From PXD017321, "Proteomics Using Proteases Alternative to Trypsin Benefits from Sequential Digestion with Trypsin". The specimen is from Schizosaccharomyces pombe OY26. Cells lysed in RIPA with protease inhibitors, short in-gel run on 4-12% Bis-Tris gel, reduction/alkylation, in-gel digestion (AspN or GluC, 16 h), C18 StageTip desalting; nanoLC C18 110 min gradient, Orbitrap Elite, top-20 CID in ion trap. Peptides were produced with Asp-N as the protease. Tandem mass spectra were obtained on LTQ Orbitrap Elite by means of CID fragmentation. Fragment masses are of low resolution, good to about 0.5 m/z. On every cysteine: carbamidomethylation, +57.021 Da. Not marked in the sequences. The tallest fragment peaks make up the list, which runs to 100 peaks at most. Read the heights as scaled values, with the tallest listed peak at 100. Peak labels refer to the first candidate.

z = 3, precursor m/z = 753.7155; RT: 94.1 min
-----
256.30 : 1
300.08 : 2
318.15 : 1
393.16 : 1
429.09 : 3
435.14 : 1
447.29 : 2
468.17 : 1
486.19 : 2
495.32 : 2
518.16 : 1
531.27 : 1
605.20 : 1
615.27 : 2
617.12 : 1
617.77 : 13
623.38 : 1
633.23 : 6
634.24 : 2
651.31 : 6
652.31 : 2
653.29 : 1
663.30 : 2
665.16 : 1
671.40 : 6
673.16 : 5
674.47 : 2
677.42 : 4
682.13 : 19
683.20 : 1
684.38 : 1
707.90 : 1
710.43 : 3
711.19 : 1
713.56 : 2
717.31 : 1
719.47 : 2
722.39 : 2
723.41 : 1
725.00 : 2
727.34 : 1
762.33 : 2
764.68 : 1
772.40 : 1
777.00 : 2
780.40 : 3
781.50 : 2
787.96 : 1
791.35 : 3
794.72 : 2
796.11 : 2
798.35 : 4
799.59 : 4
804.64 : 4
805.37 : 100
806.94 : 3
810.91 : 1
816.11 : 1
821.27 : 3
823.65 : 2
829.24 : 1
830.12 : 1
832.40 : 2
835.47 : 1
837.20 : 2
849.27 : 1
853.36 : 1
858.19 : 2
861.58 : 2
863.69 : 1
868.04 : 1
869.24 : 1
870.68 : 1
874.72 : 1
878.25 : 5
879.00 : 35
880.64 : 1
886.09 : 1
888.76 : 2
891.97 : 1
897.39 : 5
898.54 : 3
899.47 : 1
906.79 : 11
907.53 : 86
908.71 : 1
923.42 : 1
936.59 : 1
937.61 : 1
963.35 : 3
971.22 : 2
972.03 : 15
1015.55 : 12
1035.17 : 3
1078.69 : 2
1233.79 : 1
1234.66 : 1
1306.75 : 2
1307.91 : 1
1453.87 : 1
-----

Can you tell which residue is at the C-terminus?
The residue is histidine (H).

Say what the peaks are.
710.43  y6
823.65  y7 +L
617.77  y11++
682.13  y12++ +E
805.37  y14++ +FV
906.79  y16++ +GF
651.31  b6
798.35  b7 +F
897.39  b8 +V
429.09  b4-H2O
486.19  b5-H2O
633.23  b6-H2O
780.40  b7-H2O
634.24  b6-H2O M+1
652.31  b6 M+1
898.54  b8 M+1

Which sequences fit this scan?
DDSEGFFVEPTVLLSKNPKH
P(correct): 0.99
Other possibilities: none found

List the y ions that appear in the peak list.
y6, y7, y11, y12, y14 and y16.